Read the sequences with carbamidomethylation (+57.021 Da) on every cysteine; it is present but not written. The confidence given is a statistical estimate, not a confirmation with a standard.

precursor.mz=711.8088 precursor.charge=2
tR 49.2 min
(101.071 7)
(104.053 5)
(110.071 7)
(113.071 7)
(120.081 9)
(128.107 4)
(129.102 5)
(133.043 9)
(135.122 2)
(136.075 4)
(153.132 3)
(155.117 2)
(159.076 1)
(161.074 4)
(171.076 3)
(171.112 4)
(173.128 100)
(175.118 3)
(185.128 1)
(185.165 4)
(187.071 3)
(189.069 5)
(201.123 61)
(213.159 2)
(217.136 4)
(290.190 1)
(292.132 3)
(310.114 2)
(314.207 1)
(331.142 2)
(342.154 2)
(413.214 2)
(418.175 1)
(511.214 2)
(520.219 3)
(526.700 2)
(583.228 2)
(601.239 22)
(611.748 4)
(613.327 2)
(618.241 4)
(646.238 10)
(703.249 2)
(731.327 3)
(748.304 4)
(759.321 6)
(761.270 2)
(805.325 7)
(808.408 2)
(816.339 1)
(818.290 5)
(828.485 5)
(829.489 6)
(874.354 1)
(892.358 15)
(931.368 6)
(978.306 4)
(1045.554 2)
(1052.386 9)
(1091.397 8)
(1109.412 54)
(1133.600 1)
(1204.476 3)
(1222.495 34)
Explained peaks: 292.132 y2 +CL, 601.239 y5 +HGD, 748.304 y6 +F, 805.325 y7 +G, 892.358 y8 +S, 1052.386 y9 +C, 526.700 y9++, 1109.412 y10 +G, 1222.495 y11 +I, 611.748 y11++, 201.123 b2 +TV, 314.207 b3 +I, 583.228 y5-H2O, 874.354 y8-H2O, 1091.397 y10-H2O, 1204.476 y11-H2O, 173.128 a2, 171.112 internal IG, 185.165 internal VI-CO, 213.159 internal VI, 310.114 internal HGD, 331.142 internal IGC, 342.154 internal GFH, 418.175 internal IGCS, 110.071 H immonium, 120.081 F immonium, 133.043 C(cam) immonium
Peptide: TVIGCSGFHGDCL (0.99)
PTMs: only the fixed ones
Theoretical neutral mass: 1421.6068 Da
Error: -2.6 ppm
Matched intensity: 73%
Backbone bonds with an ion: 8 of 12
Source protein: Proteasome subunit beta type-1 (PSMB1, P20618)
Position in protein: 78-90
Species: Homo sapiens
Measured neutral mass: 1421.603 Da
Residues whose order the peaks leave open: T1-V2, H9-D11, C12-L13

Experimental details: This sample is of Homo sapiens origin. Conditions of this sample: strain: HCA2-hTert; material: primary fibroblasts; genotype: ATG7 knockout; treatment: heavy SILAC labeling (13C6 Arg, 13C6 Lys); time: 2 days of labeling; medium: SILAC MEM with 15% dialyzed FBS; setting: confluent quiescent culture. Precursors were fragmented using HCD.